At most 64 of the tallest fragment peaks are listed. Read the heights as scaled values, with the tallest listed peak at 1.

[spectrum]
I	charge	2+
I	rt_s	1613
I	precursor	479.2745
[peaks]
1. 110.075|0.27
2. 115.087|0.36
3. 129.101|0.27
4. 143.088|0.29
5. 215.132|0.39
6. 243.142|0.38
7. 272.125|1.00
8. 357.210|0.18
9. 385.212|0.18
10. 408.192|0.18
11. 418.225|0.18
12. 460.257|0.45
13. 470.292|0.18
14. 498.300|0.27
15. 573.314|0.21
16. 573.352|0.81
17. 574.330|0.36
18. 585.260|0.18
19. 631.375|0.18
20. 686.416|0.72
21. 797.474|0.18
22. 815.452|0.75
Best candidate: AAELLGVER [0.90]
Modifications: none | Monoisotopic mass: 956.5291 Da | Precursor error: +5.6 ppm | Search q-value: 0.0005 | Organism: Mus musculus | Order taken from the database: G6-R9
What each peak is: y(4) (460.257), y(6) +LL (686.416), y(7) +E (815.452), b(3) +AAE (272.125), b(4) +L (385.212), b(5) +L (498.300), a(2) (115.087)

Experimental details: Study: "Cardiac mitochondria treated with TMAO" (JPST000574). The specimen is from Mus musculus. Sample conditions: run type: fraction series; material: cardiac mitochondria; extract: SDS-PAGE in-gel tryptic digest. Enzyme: trypsin. Mass spectrometer used: TripleTOF 5600.